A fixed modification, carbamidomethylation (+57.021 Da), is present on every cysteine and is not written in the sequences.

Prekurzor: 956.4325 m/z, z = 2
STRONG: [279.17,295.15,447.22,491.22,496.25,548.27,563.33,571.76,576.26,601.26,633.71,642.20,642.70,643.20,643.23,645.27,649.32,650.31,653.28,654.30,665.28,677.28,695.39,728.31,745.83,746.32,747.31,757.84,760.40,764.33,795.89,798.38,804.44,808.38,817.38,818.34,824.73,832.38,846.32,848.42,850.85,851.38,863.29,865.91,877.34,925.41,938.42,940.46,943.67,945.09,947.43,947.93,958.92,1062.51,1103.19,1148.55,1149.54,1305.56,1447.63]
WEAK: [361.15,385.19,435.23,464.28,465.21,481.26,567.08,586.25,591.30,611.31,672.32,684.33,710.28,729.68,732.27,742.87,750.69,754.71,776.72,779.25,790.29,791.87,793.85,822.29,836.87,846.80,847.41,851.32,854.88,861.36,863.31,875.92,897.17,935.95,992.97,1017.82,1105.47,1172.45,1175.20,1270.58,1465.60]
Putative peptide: MSVEESTPISRETGEPY
Confidence in the match: very strong, 99%
Chemical formula: C80H126N20O32S
Calculated mass: 1910.8568 Da
Mass error: -3.3 ppm
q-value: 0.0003
Protein: Eukaryotic translation initiation factor 4 gamma 1 (EIF4G1, Q04637)
Protein's organism: Homo sapiens
Measured neutral mass: 1910.850 Da
Cleavage: one end was not made by the enzyme
Order not shown by the fragments: M1-E4, S6-T7, E12-T13, G14-E15, P16-Y17
Fragment assignments:
279.17  y2
447.22  b4
465.21  y4
548.27  a5 or y5-H2O
576.26  b5
645.27  b6-H2O
677.28  y6-H2O
695.39  y6
746.32  b7-H2O
747.31  b7-H2O M+1
764.33  b7
817.38  b15(2+)
851.38  y7
861.36  b8
938.42  y8
947.43  parent-H2O(2+)
1148.55  y10
1447.63  b13
1465.60  y13

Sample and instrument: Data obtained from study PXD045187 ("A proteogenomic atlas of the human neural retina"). Source organism: Homo sapiens. Proteogenomic atlas of the healthy human neural retina, combining long-read RNA sequencing, whole-genome sequencing and shotgun proteomics to find novel transcript and protein isoforms. Neural retina from three donors without visual impairment was digested with several proteases to maximise coverage and searched against a custom database of predicted novel open reading frames. Conditions of this sample: material: neural retina; clinical group: healthy (no visual impairment). Cleavage enzyme: chymotrypsin. Which instrument? timsTOF Pro 2. Fragments were measured at unit resolution, so match them within 0.5 m/z.